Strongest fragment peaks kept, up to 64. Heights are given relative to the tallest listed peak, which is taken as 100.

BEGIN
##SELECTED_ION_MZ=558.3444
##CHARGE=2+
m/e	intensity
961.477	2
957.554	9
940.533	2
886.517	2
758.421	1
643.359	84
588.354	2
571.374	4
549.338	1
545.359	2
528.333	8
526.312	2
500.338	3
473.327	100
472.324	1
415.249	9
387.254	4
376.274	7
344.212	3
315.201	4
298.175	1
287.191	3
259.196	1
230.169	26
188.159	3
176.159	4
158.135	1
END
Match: [+229.1629]-GGALDPK[+229.1629] (0.99)
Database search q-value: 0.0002
From protein: creatine kinase (cytoplasmic creatine kinase, A7RQU9)
Protein positions: 114-120
Protein's organism: Nematostella vectensis
Observed mass: 1114.674 Da
Order taken from the database: none
Interpreted peaks:
intact tag	230.17
a1	259.20
b1	287.19
b2	344.21
y1	376.27
a3	387.25
b3	415.25
y2	473.33
a4	500.34
b4	528.33
prec-H2O^2	549.34
y3	588.35
b5	643.36

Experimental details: Taxonomy: Nematostella vectensis. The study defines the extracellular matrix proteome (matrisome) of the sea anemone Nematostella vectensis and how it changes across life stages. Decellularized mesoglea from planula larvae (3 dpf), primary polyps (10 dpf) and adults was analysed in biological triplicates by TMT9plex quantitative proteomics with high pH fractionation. Experimental condition: material: decellularized mesoglea (extracellular matrix). Proteolysis was carried out with trypsin. Spectrometer: Q Exactive.